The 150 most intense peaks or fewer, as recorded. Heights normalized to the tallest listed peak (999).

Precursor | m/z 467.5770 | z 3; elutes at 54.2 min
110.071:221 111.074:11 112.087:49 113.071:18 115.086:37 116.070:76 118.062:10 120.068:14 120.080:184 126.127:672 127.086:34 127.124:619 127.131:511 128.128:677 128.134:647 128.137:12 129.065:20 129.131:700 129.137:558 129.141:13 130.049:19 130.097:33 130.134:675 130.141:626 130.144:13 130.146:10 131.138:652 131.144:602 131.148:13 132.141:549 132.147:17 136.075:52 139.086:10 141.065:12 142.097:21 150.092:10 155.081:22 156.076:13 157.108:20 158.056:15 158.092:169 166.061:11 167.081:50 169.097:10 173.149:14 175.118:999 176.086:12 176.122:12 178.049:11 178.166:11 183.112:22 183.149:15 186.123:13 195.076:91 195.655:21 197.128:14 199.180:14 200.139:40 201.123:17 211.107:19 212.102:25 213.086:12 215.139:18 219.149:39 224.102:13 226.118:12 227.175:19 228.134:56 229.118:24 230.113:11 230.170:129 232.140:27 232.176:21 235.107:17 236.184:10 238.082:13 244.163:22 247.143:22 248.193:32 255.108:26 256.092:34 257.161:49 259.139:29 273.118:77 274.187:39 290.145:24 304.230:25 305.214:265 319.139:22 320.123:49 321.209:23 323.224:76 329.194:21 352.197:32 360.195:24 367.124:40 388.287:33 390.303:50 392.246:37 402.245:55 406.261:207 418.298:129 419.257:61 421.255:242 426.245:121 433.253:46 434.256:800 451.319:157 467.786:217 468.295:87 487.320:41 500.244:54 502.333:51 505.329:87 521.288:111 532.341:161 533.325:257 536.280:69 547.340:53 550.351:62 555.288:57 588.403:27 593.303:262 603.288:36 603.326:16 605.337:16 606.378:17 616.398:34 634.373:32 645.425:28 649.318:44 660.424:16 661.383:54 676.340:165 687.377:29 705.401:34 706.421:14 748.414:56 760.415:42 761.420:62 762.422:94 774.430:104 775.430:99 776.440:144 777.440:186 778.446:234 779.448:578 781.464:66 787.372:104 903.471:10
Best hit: (+304.21)-EVQM(+15.99)GDFVR, 0.99
Mods: a TMTpro tag on the N-terminus and oxidation on M4
Theoretical neutral mass: 1399.7090 Da
Matched intensity: 67%
Backbone bonds with an ion: 8 of 8
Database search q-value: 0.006
Protein: Peptidyl-prolyl cis-trans isomerase FKBP10 (Fkbp10, Q61576)
Order not fixed by the main ion series: none
Ion assignments:
| m/z | ion |
|---|---|
| 175.118 | y1 |
| 274.187 | y2 |
| 421.255 | y3 |
| 536.280 | y4 |
| 593.303 | y5 |
| 434.256 | b1 |
| 533.325 | b2 |
| 661.383 | b3 |
| 157.108 | y1-H2O |
| 158.092 | y1-NH3 |
| 257.161 | y2-NH3 |
| 676.340 | y6-CH4SO |
| 903.471 | y8-CH4SO |
| 406.261 | a1 |
| 505.329 | a2 |
| 320.123 | int(GDF) |
| 112.087 | Imm-R-NH3 |
| 120.080 | Imm-F |
| 305.214 | intact tag |
| 126.127 | tag reporter |
| 127.124 | tag reporter |
| 127.131 | tag reporter |
| 128.128 | tag reporter |
| 128.134 | tag reporter |
| 128.137 | tag reporter |
| 129.131 | tag reporter |
| 129.137 | tag reporter |
| 129.141 | tag reporter |
| 130.134 | tag reporter |
| 130.141 | tag reporter |
| 130.144 | tag reporter |
| 130.146 | tag reporter |
| 131.138 | tag reporter |
| 131.144 | tag reporter |
| 131.148 | tag reporter |
| 132.141 | tag reporter |
| 132.147 | tag reporter |
| 176.122 | y1+i |

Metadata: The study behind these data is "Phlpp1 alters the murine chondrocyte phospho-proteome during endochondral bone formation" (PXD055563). Taxonomy: Mus musculus. Sample conditions: material: chondrocytes; extract: total protein (unenriched); fraction: 03. The enzyme used for digestion was trypsin. Instrument of acquisition: Orbitrap Fusion Lumos.